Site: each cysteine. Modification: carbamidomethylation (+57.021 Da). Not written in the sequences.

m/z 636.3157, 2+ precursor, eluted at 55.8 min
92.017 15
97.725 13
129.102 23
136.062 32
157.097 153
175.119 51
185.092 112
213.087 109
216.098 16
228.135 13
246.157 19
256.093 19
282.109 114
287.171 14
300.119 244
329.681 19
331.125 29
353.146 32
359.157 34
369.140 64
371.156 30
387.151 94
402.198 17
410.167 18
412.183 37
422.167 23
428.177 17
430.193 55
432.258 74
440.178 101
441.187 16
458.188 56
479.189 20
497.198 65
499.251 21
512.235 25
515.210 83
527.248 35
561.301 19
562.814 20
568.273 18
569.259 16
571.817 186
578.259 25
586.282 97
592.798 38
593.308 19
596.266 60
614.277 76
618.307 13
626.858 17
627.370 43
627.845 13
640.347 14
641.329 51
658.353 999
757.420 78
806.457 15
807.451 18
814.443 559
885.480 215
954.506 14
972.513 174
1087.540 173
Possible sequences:
1. SPDSAGVPESVAR, 0.99
Modifications: none | Matched intensity: 85% | Backbone bonds with an ion: 11 of 12 | Source protein: Glutamate-1-semialdehyde 2,1-aminomutase 2 (hemL2, Q99T15) | Species: Staphylococcus aureus | Cleavage: one end was not made by the enzyme | Stretches of unproven order: S10-V11
Explained peaks:
ion	m/z
a2	157.097
y1	175.119
b2	185.092
int. PD	213.087
int. SAG	216.098
int. AGV	228.135
y2	246.157
b3-H2O	282.109
b3	300.119
y6^2+	329.681
int. DSAG	331.125
a4	359.157
b4-H2O	369.140
int. PDSA	371.156
b4	387.151
int. PDSAG	428.177
a5	430.193
y4	432.258
b5-H2O	440.178
b5	458.188
b6-H2O	497.198
b6	515.210
int. PDSAGV	527.248
y5	561.301
a7	586.282
y12^2+	592.798
b7-H2O	596.266
b7	614.277
y6-H2O	640.347
y6-NH3	641.329
y6	658.353
y7	757.420
y8	814.443
y9	885.480
y10-H2O	954.506
y10	972.513
y11	1087.540

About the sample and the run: Species of origin: Staphylococcus aureus. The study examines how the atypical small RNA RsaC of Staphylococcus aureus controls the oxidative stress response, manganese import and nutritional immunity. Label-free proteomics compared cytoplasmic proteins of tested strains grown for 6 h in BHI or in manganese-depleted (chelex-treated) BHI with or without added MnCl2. Experimental condition: material: cytoplasmic proteins; method: label-free nanoLC-MS/MS. Cleaved with trypsin.